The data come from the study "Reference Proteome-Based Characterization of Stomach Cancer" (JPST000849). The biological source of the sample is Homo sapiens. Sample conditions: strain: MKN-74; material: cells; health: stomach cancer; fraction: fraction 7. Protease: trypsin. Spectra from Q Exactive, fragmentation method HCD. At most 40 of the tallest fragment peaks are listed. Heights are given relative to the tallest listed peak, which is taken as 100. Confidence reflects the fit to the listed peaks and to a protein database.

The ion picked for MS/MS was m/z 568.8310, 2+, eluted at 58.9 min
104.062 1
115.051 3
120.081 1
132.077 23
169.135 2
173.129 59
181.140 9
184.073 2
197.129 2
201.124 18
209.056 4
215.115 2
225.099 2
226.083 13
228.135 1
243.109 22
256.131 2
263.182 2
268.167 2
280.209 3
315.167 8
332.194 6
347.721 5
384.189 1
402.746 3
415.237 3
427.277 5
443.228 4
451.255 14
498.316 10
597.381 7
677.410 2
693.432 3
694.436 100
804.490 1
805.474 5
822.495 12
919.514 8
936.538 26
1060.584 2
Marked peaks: 694.436 [y6] | 173.129 [a2] | 936.538 [y8] | 243.109 [internal NQ] | 201.124 [b2] | 822.495 [y7] | 498.316 [y4] | 181.140 [y1] | 315.167 [b3] | 919.514 [y8-NH3] | 597.381 [y5] | 427.277 [y3] | 805.474 [y7-NH3] | 347.721 [y6²⁺] | 443.228 [b4] | 280.209 [y2] | 415.237 [internal PVAF] | 268.167 [internal PVA] | 197.129 [internal PV] | 169.135 [internal PV-CO] | 215.115 [internal NQ-CO] | 263.182 [y2-NH3] | 677.410 [y6-NH3] | 228.135 [internal IN] | 120.081 [immonium F]
Interpretation: SINQPVAFVR(+6) - firm, 99%
Mods: a heavy SILAC label on R10
Backbone bonds with an ion: 8 of 9
From protein: SRA stem-loop-interacting RNA-binding protein, mitochondrial (SLIRP, Q9GZT3)
Protein's organism: Homo sapiens
Precursor neutral mass: 1135.647 Da
Order taken from the database: S1-I2